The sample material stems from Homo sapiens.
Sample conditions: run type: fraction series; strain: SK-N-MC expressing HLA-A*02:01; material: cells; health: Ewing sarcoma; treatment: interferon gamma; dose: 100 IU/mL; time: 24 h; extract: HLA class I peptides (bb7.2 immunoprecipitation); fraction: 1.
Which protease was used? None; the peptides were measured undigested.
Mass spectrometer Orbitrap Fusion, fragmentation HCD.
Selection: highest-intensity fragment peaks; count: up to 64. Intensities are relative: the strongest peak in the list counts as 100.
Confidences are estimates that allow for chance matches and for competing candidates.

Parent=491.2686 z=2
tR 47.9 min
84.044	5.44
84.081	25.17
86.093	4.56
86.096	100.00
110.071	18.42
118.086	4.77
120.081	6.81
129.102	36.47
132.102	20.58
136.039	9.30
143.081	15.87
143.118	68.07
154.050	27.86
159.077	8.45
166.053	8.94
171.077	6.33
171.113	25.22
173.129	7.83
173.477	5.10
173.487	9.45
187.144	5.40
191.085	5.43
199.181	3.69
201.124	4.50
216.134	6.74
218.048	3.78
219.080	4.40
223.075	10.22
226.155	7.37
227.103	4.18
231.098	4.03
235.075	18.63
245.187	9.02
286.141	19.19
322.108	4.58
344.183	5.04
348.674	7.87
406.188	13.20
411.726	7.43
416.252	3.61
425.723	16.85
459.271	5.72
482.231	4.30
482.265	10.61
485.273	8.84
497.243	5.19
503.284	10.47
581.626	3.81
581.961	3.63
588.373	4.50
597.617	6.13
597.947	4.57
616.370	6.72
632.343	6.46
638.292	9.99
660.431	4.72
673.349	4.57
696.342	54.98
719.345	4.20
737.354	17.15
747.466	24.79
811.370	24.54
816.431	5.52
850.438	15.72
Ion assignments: 84.081 imm. K-NH3, 86.096 imm. L/I, 132.102 y1, 171.077 b2-CH4SO, 235.075 b2, 245.187 y2, 322.108 b3, 416.252 int(SSKL), 425.723 b8++, 459.271 p-CH4SO++, 482.265 p-H2O++, 660.431 y6, 673.349 b7-CH4SO, 719.345 b7-H2O, 737.354 b7, 747.466 y7, 850.438 b8
Best hit: SM[Oxidation]SSSKLLL, probability 0.98
Modifications: oxidation on M2; Chemical formula: C41H76N10O15S; Precursor mass error: +1.4 ppm; Share of listed intensity explained: 35%; Cleavages seen: 4 of 8; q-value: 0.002; Species: Homo sapiens; Observed mass: 980.523 Da; Order not fixed by the main ion series: S1-M2, S4-L7